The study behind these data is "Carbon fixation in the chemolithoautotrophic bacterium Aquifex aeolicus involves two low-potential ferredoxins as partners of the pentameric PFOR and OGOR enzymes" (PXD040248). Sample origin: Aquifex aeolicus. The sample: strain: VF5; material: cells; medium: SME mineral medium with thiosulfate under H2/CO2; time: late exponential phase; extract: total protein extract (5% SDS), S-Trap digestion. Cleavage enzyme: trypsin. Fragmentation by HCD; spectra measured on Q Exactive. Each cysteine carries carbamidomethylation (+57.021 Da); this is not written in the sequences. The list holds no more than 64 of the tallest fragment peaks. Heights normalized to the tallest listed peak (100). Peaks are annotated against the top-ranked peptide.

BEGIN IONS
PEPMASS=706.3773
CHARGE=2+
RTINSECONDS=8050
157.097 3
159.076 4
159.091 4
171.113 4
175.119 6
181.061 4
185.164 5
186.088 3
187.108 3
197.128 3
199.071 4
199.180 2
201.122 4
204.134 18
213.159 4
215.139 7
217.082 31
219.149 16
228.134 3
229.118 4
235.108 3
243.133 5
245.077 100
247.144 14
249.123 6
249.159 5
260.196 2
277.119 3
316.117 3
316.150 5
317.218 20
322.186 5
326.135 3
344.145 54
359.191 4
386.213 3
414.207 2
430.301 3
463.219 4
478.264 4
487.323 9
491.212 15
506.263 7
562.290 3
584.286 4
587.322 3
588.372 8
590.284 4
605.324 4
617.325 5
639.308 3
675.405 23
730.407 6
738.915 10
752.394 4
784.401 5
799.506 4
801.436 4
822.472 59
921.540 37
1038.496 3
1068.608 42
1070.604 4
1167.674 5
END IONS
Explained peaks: 159.076 (internal-TG), 171.113 (internal-GI), 187.108 (y2-NH3), 201.122 (internal-EV-CO), 204.134 (y2), 217.082 (a2), 219.149 (internal-VF-CO), 229.118 (internal-EV), 235.108 (internal-FS), 245.077 (b2), 247.144 (internal-VF), 316.150 (a3), 317.218 (y3), 326.135 (b3-H2O), 344.145 (b3), 359.191 (internal-STGI), 430.301 (y4), 463.219 (a4), 487.323 (y5), 491.212 (b4), 562.290 (a5), 588.372 (y6), 590.284 (b5), 675.405 (y7), 822.472 (y8), 921.540 (y9), 1068.608 (y10), 1167.674 (y11)
Rank 1: DEVFVFSTGIIGK
Confidence: firm
Modified residues: none | Precursor error: +0.4 ppm | Explained intensity: 77% | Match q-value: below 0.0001 | Source protein: Arginine biosynthesis bifunctional protein ArgJ (argJ, O67100) | Position in protein: 97-109 | Precursor neutral mass: 1410.740 Da | Residues the ladder does not order: D1-E2, G12-K13